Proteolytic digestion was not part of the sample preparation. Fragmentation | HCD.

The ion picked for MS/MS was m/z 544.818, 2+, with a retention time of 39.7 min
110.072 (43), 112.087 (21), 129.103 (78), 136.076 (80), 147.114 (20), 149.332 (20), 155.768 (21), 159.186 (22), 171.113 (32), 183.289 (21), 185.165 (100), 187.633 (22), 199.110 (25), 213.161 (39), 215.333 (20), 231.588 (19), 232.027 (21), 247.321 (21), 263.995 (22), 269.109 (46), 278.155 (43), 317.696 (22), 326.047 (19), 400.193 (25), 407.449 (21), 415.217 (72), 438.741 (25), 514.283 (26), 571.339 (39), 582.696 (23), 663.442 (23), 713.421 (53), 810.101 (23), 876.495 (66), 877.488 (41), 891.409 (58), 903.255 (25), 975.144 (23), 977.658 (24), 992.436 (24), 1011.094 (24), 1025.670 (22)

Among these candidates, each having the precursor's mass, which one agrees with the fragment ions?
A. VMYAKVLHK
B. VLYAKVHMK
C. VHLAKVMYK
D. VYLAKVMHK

B

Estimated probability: 0.99
Marked peaks: y1 = 147.114, y2 = 278.155, y3 = 415.217, y4 = 514.283, y6 = 713.421, y7 = 876.495, y7++ = 438.741, b2 = 213.161, y1-H2O = 129.103, a2 = 185.165, imm. H = 110.072, imm. Y = 136.076